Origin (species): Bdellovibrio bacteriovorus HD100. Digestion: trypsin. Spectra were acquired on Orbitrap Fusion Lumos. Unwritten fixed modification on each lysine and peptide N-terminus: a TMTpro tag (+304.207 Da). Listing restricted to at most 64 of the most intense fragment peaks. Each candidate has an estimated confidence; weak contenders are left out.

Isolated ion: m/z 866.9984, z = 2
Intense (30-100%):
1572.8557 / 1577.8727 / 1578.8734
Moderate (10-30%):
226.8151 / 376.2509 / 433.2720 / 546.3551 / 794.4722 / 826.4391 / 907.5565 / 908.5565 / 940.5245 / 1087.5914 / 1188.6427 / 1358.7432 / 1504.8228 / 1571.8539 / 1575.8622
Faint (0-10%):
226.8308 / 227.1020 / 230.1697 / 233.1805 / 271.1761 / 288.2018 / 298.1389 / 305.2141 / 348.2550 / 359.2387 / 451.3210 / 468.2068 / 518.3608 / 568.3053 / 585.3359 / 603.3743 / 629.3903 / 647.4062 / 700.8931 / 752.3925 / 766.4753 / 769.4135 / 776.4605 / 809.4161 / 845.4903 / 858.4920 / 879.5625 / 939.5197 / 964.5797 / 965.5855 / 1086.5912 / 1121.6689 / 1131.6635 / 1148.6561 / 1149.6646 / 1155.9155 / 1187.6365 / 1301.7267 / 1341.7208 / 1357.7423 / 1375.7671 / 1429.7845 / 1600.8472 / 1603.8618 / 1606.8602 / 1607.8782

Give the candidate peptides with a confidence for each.
1. AGLTFIGPSPEAIR	99%

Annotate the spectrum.
288.2018 = y2, 359.2387 = y3, 585.3359 = y5, 769.4135 = y7, 826.4391 = y8, 939.5197 = y9, 1086.5912 = y10, 1187.6365 = y11, 1357.7423 = y13, 376.2509 = b1, 433.2720 = b2, 546.3551 = b3, 647.4062 = b4, 794.4722 = b5, 907.5565 = b6, 964.5797 = b7, 1148.6561 = b9, 271.1761 = y2-NH3, 568.3053 = y5-NH3, 752.3925 = y7-NH3, 809.4161 = y8-NH3, 629.3903 = b4-H2O, 776.4605 = b5-H2O, 348.2550 = a1, 518.3608 = a3, 766.4753 = a5, 879.5625 = a6, 858.4920 = precursor-NH3^2, 298.1389 = int. PEA, 305.2141 = whole tag, 908.5565 = b6 isotope, 965.5855 = b7 isotope

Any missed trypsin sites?
None were missed.

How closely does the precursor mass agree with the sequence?
Calc. m/z 866.9995, error -1.2 ppm.

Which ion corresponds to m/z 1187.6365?
What appears at m/z 1187.6365 is y11, namely the last 11 residues (TFIGPSPEAIR), charge 1+.

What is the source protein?
Pyruvate carboxylase (Bd3578, Q6MHG7), residues 100 to 113.